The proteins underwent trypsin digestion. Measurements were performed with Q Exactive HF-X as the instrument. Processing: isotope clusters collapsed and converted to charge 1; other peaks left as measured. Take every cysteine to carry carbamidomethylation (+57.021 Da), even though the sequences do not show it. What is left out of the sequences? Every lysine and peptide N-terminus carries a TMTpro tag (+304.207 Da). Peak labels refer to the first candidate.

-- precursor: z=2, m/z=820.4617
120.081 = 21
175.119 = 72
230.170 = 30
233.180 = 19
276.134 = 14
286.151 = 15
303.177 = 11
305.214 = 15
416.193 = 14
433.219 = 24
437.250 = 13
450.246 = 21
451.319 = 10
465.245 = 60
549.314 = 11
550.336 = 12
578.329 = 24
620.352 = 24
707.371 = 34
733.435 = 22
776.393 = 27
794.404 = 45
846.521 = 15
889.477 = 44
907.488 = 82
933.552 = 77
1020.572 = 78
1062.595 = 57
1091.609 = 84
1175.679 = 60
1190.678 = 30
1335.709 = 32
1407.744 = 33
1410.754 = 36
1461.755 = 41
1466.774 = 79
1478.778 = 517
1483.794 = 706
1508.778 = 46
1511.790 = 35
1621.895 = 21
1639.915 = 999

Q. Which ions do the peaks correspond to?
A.
175.119  y1 +R
303.177  y2 +Q
450.246  y3 +F
549.314  y4 +V
620.352  y5 +A
733.435  y6 +L
846.521  y7 +L
933.552  y8 +S
1062.595  y9 +E
1175.679  y10 +I
465.245  b1 +C
578.329  b2 +I
707.371  b3 +E
794.404  b4 +S
907.488  b5 +L
1020.572  b6 +L
1091.609  b7 +A
1190.678  b8 +V
286.151  y2-NH3
433.219  y3-NH3
776.393  b4-H2O
889.477  b5-H2O
437.250  a1
550.336  a2
1639.915  prec
120.081  Imm-F
305.214  whole tag

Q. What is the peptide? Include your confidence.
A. CIESLLAVFQR (99%)

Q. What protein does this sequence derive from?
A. Protein S100 (S100A11, A0A9F2PNF5), residues 15 to 25.

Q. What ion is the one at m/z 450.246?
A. The signal at m/z 450.246 corresponds to y3, namely the last 3 residues (FQR), charge 1+.

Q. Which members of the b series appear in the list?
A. b1, b2, b3, b4, b5, b6, b7 and b8.